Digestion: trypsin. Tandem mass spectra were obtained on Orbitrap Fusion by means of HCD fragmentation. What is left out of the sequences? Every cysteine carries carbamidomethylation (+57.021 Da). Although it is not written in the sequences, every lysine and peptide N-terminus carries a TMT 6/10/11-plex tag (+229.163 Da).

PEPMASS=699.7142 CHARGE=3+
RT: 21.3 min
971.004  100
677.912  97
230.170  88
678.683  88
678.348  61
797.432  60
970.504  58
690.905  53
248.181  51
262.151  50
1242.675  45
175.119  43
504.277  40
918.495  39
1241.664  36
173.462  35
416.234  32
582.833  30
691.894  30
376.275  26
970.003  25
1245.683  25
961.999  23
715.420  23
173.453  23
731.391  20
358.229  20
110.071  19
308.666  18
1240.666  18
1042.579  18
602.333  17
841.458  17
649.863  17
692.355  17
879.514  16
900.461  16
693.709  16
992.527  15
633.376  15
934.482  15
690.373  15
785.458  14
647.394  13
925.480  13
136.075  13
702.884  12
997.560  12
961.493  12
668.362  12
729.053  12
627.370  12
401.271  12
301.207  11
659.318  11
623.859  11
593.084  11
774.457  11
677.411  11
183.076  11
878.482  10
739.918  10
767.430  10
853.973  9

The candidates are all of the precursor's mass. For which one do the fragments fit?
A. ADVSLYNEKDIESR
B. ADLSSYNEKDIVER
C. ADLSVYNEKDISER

The answer is A. Totals of matched b and y ions: 15 for A, 5 for B and 12 for C.

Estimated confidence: 99%
Annotated peaks: 230.170 intact tag | 797.432 b10(2+) | 262.151 y2 | 175.119 y1 | 504.277 y4 | 918.495 b12(2+) | 416.234 b2 | 961.999 b13(2+) | 715.420 b5 | 602.333 b4 | 841.458 y12(2+) | 693.709 precursor-18(3+) | 992.527 b7 | 136.075 immonium Y | 301.207 b1 | 878.482 b6 | 739.918 b9(2+) | 853.973 b11(2+)